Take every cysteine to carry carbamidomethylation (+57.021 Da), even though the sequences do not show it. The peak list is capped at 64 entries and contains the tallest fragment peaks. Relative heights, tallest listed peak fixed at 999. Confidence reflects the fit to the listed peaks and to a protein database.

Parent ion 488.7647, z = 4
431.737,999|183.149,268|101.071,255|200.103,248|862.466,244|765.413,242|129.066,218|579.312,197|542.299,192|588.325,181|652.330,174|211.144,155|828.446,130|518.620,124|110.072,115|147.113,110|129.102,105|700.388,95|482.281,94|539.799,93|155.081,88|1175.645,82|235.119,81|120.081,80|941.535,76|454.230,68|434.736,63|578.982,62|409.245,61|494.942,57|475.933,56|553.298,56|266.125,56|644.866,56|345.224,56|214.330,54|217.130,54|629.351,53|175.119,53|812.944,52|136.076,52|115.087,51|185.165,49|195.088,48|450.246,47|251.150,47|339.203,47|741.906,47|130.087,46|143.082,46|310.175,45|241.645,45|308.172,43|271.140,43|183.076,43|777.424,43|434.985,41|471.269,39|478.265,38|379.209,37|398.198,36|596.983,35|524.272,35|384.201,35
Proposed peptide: GAAQAAGHLPHLQAFHVAR
Probability: 0.99
Modified residues: none; Molecular formula: C87H134N30O22; Theoretical neutral mass: 1951.0289 Da; Mass error: +0.4 ppm; Bonds covered: 16 of 18; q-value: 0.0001; Source protein: Methenyltetrahydrofolate synthase domain-containing protein (Mthfsd, Q3URQ7); Precursor neutral mass: 1951.030 Da; Residues the ladder does not order: G1-A2, V17-A18
Interpreted peaks: y1 at 175.119, y3 at 345.224, y4 at 482.281, y4 2+ at 241.645, y5 at 629.351, y6 at 700.388, y7 at 828.446, y8 at 941.535, y8 2+ at 471.269, y9 2+ at 539.799, y10 at 1175.645, y10 2+ at 588.325, y11 2+ at 644.866, y12 3+ at 475.933, y13 2+ at 741.906, y13 3+ at 494.942, y14 2+ at 777.424, y14 3+ at 518.620, y15 2+ at 812.944, y15 3+ at 542.299, b2 at 129.066, b3 at 200.103, a2 at 101.071, internal AGH at 266.125, internal AAQ at 271.140, internal GHL at 308.172, internal HLQ at 379.209, internal FHV at 384.201, internal HLQA at 450.246, imm(H) at 110.072, imm(F) at 120.081

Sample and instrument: Species: Mus musculus. The digesting enzyme was trypsin. The instrument used was Q Exactive HF.